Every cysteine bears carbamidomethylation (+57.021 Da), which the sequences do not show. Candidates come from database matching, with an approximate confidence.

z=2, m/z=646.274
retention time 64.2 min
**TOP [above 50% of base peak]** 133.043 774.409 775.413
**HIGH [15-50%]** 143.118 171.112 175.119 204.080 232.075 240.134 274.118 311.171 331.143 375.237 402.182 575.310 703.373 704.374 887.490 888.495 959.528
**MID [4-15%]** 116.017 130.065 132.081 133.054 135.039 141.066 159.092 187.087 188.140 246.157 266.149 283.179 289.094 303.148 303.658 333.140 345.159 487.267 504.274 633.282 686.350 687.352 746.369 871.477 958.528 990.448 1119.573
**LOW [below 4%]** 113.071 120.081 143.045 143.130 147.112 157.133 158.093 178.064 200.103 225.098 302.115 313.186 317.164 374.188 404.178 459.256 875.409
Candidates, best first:
1. DWDELEEEAR (prob. 90%)
Modifications: none; Elemental formula: C54H78N14O23; Cleavages seen: 6 of 9; Source protein: FACT complex subunit SPT16 (SUPT16H, Q9Y5B9); Position in protein: 989-998; Taxon: Homo sapiens
Marked peaks: 175.12 y1 | 246.16 y2 | 633.28 y5 | 746.37 y6 | 875.41 y7 | 990.45 y8 | 302.12 b2 | 158.09 y1-17 | 274.12 a2 | 159.09 imm W
Probable co-eluting peptide: GLCAIAQAESLR (2+), giving 171.11 b2 | 331.14 b3 | 375.24 y3 | 402.18 b4 | 703.37 y6 | 774.41 y7 | 887.49 y8 | 958.53 y9

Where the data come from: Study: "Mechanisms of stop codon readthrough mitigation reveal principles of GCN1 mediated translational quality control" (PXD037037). The study covers Caenorhabditis elegans and Homo sapiens. Enzyme used for proteolysis: trypsin. Spectra were recorded on Q Exactive HF using HCD fragmentation.